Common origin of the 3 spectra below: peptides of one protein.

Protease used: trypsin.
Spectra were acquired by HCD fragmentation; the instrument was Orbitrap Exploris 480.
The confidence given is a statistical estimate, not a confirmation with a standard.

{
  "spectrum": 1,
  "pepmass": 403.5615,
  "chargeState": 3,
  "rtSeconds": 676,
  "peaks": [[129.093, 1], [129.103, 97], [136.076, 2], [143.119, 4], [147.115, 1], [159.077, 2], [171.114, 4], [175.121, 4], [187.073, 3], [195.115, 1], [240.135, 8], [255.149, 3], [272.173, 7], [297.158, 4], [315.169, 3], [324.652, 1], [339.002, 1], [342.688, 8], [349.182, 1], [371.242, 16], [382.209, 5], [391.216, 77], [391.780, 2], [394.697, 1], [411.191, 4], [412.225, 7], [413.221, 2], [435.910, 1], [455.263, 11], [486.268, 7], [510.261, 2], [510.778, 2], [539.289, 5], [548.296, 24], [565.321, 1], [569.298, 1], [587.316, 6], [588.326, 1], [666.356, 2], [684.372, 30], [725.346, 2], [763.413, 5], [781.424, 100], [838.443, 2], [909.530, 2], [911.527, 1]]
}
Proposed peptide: IGEKPPTDVPR
Assignment confidence: 0.99
Identified fragments: 143.119 (a2); 159.077 (int GE-CO); 171.114 (b2); 175.121 (y1); 187.073 (int GE); 195.115 (int PP); 255.149 (y2-NH3); 272.173 (y2); 297.158 (int GEK-H2O); 315.169 (int GEK); 342.688 (y6^2); 371.242 (y3); 382.209 (y7-H2O^2); 391.216 (y7^2); 411.191 (int PPTD); 455.263 (y8^2); 486.268 (y4); 510.261 (int PPTDV); 510.778 (y9-H2O^2); 539.289 (y10-H2O^2); 548.296 (y10^2); 587.316 (y5); 666.356 (y6-H2O); 684.372 (y6); 763.413 (y7-H2O); 781.424 (y7); 838.443 (b8); 909.530 (y8)

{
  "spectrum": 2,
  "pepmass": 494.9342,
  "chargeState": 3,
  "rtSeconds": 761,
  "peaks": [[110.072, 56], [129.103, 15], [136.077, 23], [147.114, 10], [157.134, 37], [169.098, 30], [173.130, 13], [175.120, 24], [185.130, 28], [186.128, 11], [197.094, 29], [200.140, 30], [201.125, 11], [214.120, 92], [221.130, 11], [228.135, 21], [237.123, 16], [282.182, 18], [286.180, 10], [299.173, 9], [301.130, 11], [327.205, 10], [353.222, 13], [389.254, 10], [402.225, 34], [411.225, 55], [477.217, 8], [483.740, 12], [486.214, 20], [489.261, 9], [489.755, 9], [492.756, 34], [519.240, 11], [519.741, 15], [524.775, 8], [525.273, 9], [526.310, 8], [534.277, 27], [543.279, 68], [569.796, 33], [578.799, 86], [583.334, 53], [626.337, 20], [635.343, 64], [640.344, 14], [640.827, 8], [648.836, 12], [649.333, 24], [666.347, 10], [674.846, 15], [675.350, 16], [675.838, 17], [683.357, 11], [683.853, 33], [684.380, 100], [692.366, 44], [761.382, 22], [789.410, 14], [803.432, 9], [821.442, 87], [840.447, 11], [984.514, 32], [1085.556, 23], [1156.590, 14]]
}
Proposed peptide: VNLATYHTGHTLR
Assignment confidence: 0.99
Identified fragments: 110.072 (H immonium); 136.077 (Y immonium); 157.134 (int LA-CO); 175.120 (y1); 185.130 (int LA); 186.128 (a2); 197.094 (b2-NH3); 200.140 (int NL-CO); 214.120 (b2); 228.135 (int NL); 286.180 (int LAT); 299.173 (int NLA); 301.130 (int YH); 327.205 (b3); 389.254 (y3); 411.225 (y7^2); 489.261 (precursor-NH3^3); 492.756 (y8^2); 526.310 (y4); 534.277 (y9-H2O^2); 543.279 (y9^2); 569.796 (y10-H2O^2); 578.799 (y10^2); 583.334 (y5); 626.337 (y11-H2O^2); 635.343 (y11^2); 683.357 (y12-H2O^2); 683.853 (y12-NH3^2); 684.380 (y6); 692.366 (y12^2); 803.432 (y7-H2O); 821.442 (y7); 984.514 (y8); 1085.556 (y9); 1156.590 (y10)

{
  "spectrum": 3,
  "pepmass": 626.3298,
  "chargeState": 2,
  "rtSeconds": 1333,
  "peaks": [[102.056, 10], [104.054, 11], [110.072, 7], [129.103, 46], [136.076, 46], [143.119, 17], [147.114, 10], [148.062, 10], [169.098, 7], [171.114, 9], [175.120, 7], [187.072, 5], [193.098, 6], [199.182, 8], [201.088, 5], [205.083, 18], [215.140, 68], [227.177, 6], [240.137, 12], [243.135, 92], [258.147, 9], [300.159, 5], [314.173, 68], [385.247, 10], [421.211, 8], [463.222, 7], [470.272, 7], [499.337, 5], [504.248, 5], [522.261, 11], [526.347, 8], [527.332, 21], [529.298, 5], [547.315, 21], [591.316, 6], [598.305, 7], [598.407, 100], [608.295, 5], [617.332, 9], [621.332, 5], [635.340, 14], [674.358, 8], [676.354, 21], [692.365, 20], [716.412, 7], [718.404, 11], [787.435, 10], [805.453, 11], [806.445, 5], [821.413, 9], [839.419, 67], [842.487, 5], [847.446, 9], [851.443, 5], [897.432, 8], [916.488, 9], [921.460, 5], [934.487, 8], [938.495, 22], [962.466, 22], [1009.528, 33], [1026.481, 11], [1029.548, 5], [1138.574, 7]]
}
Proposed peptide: LEAVYEKTLGE
Assignment confidence: 0.99
Identified fragments: 102.056 (E immonium); 136.076 (Y immonium); 143.119 (int AV-CO); 148.062 (y1); 171.114 (int AV); 187.072 (y2-H2O); 201.088 (int EA); 205.083 (y2); 215.140 (a2); 240.137 (int EK-H2O); 243.135 (b2); 258.147 (int EK); 300.159 (y3-H2O); 314.173 (b3); 421.211 (int YEK); 463.222 (int EAVY); 522.261 (int YEKT); 529.298 (y5-H2O); 547.315 (y5); 617.332 (precursor-H2O^2); 676.354 (y6); 821.413 (y7-H2O); 839.419 (y7); 916.488 (b8-H2O); 921.460 (y8-NH3); 934.487 (b8); 938.495 (y8); 1009.528 (y9); 1138.574 (y10)

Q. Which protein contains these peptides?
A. Glycosyl transferase (C3Y92_01140, A0A4P6HHF6, Solidesulfovibrio carbinolicus).

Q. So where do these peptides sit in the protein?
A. VNLATYHTGHTLR (62-74), IGEKPPTDVPR (267-277), LEAVYEKTLGE (380-390).

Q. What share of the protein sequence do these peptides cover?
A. 35 of 390 amino acid residues (9%).